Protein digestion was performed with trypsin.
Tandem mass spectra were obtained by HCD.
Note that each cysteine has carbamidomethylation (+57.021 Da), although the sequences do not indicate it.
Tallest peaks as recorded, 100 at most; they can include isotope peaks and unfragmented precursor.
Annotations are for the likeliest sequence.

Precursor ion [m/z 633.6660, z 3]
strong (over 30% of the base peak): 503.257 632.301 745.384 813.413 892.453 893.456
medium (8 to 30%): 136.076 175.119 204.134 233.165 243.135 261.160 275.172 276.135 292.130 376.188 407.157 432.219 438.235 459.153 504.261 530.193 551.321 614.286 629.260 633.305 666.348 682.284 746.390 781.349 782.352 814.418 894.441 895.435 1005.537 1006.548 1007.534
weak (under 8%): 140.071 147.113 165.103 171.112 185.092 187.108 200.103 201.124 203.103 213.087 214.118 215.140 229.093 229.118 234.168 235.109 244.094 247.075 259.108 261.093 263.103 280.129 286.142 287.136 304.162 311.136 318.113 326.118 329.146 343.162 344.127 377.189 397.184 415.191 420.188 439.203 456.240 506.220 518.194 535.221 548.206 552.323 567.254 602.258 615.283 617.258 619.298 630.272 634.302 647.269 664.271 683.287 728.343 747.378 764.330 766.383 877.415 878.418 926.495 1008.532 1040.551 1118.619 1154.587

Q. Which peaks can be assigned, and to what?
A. 175.119 y1, 304.162 y2, 432.219 y3, 503.257 y4, 745.384 y6, 892.453 y7, 1005.537 y8, 1118.619 y9, 276.135 b2, 439.203 b3, 567.254 b4, 682.284 b5, 781.349 b6, 894.441 b7, 1154.587 b9, 287.136 y2-NH3, 415.191 y3-NH3, 614.286 y5-H2O, 259.108 b2-NH3, 664.271 b5-H2O, 764.330 b6-NH3, 877.415 b7-NH3, 200.103 int. AQ, 215.140 int. LE-CO, 233.165 int. LF-CO, 243.135 int. LE, 244.094 int. QD, 261.160 int. LF, 292.130 int. QY, 311.136 int. EAQ-H2O, 329.146 int. EAQ, 343.162 int. QDV, 407.157 int. YQD, 420.188 int. QYQ, 136.076 Y immonium, 234.168 int. LF-CO iso1, 504.261 y4 iso1, 683.287 b5 iso1, 746.390 y6 iso1, 782.352 b6 iso1, 878.418 b7-NH3 iso1, 893.456 y7 iso1, 1006.548 y8 iso1

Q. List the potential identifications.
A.
1. FQYQDVLLFLEAQER (prob. 90%)

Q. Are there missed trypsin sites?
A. No site was missed.

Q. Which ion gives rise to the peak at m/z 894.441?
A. m/z 894.441 is due to b7, that is, the first 7 residues (FQYQDVL), charge 1+.